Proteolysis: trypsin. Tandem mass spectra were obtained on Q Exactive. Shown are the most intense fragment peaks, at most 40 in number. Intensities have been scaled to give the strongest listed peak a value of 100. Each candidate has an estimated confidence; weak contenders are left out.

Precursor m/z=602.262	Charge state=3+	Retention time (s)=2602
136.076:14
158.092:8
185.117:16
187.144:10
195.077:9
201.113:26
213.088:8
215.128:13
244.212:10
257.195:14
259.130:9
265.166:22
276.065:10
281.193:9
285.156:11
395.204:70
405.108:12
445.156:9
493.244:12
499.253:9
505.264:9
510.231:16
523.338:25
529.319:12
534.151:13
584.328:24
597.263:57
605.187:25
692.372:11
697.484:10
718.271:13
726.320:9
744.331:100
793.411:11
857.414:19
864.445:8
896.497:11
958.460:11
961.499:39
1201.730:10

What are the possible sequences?
C[Carbamidomethyl]DEEALETLFSDYGR
Estimated confidence: 0.99

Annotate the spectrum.
136.076 Y immonium | 158.092 y1-NH3 | 276.065 b2 | 395.204 y3 | 405.108 b3 | 445.156 int(DEEA) | 510.231 y4 | 534.151 b4 | 597.263 y5 | 605.187 b5 | 718.271 b6 | 726.320 y6-H2O | 744.331 y6 | 857.414 y7 | 958.460 y8

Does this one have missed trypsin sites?
Missed cleavages: none.

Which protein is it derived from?
RRM domain-containing protein (LOC112285874, A0A2K1K7L6, Physcomitrium patens), residues 345 to 359.

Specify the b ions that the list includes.
b2, b3, b4, b5 and b6.

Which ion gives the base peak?
The ion at m/z 744.331 is y6, corresponding to the last 6 residues (FSDYGR), charge 1+.